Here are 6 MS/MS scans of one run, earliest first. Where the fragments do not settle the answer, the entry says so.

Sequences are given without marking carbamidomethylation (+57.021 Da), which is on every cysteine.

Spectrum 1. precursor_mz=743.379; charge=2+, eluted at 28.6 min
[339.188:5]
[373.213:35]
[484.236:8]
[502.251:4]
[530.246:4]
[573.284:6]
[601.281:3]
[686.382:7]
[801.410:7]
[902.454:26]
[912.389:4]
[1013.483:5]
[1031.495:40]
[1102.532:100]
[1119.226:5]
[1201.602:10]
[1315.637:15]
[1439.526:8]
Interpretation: VANVAETDLAEPEK
Chance of being right: 0.99
Could also be: none
Ions assigned: y3+ (373.213) | y4+ (502.251) | y5+ (573.284) | y6+ (686.382) | y7+ (801.410) | y8+ (902.454) | y9+ (1031.495) | y10+ (1102.532) | y11+ (1201.602) | y12+ (1315.637) | y4-H2O+ (484.236) | y9-H2O+ (1013.483)

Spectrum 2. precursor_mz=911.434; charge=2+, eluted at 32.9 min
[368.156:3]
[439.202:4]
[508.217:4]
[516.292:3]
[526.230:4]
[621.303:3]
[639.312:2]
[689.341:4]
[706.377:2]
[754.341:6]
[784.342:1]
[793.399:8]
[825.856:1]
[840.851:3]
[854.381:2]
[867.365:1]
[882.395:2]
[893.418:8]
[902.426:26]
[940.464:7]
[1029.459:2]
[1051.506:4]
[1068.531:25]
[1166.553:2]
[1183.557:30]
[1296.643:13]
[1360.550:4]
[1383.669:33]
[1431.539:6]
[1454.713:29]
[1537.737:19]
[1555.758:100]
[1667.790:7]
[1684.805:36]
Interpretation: HETASIDQFSW(+3.99)GVANR
Chance of being right: 0.90
Could also be: none
Ions assigned: y5+ (516.292) | y7+ (793.399) | y8+ (940.464) | y9+ (1068.531) | y10+ (1183.557) | y11+ (1296.643) | y12+ (1383.669) | y13+ (1454.713) | y14+ (1555.758) | y15+ (1684.805) | b3+ (368.156) | b4+ (439.202) | b5+ (526.230) | b6+ (639.312) | b7+ (754.341) | b8+ (882.395) | b9+ (1029.459) | y6-NH3+ (689.341) | y9-NH3+ (1051.506) | y14-H2O+ (1537.737) | y15-NH3+ (1667.790) | b5-H2O+ (508.217) | b6-H2O+ (621.303) | parent-H2O++ (902.426)

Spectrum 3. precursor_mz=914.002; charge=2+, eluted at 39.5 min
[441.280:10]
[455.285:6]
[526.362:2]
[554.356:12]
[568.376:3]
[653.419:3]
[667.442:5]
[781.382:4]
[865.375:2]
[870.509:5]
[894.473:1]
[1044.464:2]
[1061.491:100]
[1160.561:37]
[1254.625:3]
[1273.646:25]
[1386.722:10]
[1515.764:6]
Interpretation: IVVELIVPVACE(+14.02)QGMR
Chance of being right: 0.30
Could also be: IVVELIVPVACEQGMR(+14.02), 0.05
Ions assigned (first sequence): y7+ (865.375) | y9+ (1061.491) | y10+ (1160.561) | y11+ (1273.646) | y12+ (1386.722) | y13+ (1515.764) | b5+ (554.356) | b6+ (667.442) | y9-NH3+ (1044.464) | a5+ (526.362) | internal VELI (455.285)

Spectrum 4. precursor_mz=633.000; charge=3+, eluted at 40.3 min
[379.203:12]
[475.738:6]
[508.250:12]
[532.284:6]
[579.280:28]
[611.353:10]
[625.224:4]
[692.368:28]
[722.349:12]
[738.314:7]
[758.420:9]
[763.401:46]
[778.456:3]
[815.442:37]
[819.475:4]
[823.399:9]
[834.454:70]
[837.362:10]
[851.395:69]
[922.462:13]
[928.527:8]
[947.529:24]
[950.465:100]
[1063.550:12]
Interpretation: IIGHADDEVLAALAETMK
Chance of being right: 0.99
Could also be: none
Ions assigned: y3+ (379.203) | y4+ (508.250) | y5+ (579.280) | y6+ (692.368) | y7+ (763.401) | y8+ (834.454) | y9+ (947.529) | b7+ (722.349) | b8+ (851.395) | b9+ (950.465) | b9++ (475.738) | b10+ (1063.550) | b10++ (532.284) | a8+ (823.399)

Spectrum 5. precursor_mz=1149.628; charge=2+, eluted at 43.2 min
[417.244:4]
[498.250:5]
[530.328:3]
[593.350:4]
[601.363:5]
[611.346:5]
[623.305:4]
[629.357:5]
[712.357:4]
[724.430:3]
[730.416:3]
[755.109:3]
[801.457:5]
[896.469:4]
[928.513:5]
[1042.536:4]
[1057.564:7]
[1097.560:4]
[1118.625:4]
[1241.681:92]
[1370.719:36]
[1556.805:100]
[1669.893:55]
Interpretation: LAETTLLWEPTLEAEALAAQK
Chance of being right: 0.90
Could also be: none
Ions assigned: y4+ (417.244) | y5+ (530.328) | y6+ (601.363) | y7+ (730.416) | y8+ (801.457) | y12+ (1241.681) | y13+ (1370.719) | y14+ (1556.805) | y15+ (1669.893) | b6+ (629.357) | b8+ (928.513) | b9+ (1057.564) | b5-H2O+ (498.250) | b6-H2O+ (611.346) | b7-H2O+ (724.430)

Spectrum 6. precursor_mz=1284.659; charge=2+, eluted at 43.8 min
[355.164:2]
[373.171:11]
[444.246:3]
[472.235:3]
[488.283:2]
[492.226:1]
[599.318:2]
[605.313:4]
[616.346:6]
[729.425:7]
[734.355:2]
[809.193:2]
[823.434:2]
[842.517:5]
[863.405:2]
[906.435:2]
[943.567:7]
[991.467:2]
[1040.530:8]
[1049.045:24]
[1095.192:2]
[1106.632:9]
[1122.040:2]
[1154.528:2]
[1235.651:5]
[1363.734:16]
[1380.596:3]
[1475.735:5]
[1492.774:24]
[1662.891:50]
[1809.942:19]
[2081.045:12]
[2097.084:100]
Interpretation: VSGEVPW(+3.99)FGIEQEYTLLQQNVK
Chance of being right: 0.90
Could also be: none
Ions assigned: y4+ (488.283) | y5+ (616.346) | y6+ (729.425) | y7+ (842.517) | y8+ (943.567) | y9+ (1106.632) | y10+ (1235.651) | y11+ (1363.734) | y12+ (1492.774) | y14+ (1662.891) | y15+ (1809.942) | y17+ (2097.084) | y17++ (1049.045) | b4+ (373.171) | b5+ (472.235) | b8+ (906.435) | b18+ (2081.045) | y5-NH3+ (599.318) | y12-NH3+ (1475.735) | y14-NH3++ (823.434) | y17-NH3++ (1040.530) | b4-H2O+ (355.164) | a5+ (444.246) | internal PW(+3.99)FG (492.226) | internal PW(+3.99)FGI (605.313) | internal PW(+3.99)FGIE (734.355)

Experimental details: Sampled organism(s): Arabidopsis thaliana. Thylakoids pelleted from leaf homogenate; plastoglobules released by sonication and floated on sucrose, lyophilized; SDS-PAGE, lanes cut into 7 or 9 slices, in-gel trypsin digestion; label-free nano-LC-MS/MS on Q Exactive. Sample details: strain: Col-0; time: 2.5 weeks growth; medium: soil, 16 hour photoperiod. Digestion enzyme: trypsin. These spectra were measured on Q Exactive.